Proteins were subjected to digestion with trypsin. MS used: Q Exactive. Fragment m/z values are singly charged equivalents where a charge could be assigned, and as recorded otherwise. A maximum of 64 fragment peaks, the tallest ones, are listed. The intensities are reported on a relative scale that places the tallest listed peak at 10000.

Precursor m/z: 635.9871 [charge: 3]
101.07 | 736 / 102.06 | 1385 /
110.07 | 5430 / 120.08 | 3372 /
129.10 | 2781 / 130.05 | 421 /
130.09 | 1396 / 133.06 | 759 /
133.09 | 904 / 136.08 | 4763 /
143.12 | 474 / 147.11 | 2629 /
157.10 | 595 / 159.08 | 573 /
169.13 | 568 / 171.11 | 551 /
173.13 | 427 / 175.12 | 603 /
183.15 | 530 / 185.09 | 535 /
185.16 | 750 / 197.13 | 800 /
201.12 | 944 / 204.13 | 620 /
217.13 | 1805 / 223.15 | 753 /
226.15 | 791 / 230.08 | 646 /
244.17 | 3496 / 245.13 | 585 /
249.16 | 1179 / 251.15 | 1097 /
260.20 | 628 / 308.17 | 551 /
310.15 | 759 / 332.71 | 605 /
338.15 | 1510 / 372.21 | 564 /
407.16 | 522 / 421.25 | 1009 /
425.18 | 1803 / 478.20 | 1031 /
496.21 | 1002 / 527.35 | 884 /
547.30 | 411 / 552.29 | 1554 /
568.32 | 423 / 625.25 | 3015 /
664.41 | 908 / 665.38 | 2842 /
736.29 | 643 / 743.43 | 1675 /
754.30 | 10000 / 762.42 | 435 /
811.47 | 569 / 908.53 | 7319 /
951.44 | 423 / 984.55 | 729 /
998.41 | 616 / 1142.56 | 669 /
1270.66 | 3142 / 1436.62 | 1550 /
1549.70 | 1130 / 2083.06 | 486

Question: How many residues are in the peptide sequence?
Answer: 17 residues.

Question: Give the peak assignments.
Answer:
147.11	y1
244.17	y2
527.35	y5
664.41	y6
332.71	y6^2
811.47	y7
908.53	y8
130.05	b1
338.15	b3
425.18	b4
496.21	b5
625.25	b6
754.30	b7
998.41	b9
1436.62	b13
1549.70	b14
129.10	y1-18
130.09	y1-17
226.15	y2-18
568.32	y10-17^2
407.16	b4-18
478.20	b5-18
736.29	b7-18
102.06	a1
310.15	a3
143.12	int. GL-28
159.08	int. SA
171.11	int. GL
217.13	int. PF-28
245.13	int. PF
308.17	int. HGL
421.25	int. HGLL
552.29	int. PFHGL
665.38	int. PFHGLL
110.07	imm. H
120.08	imm. F

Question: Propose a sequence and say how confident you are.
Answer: [Acetyl]-SAHSAEEPFPFHGLLPK (99%)

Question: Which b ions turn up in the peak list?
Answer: b1, b3, b4, b5, b6, b7, b9, b13 and b14.

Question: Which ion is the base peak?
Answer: m/z 754.30, ion b7, the first 7 residues (SAHSAEE), charge 1+.

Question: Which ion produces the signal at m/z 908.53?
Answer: The signal at m/z 908.53 is annotated y8: the last 8 residues (PFHGLLPK), charge 1+.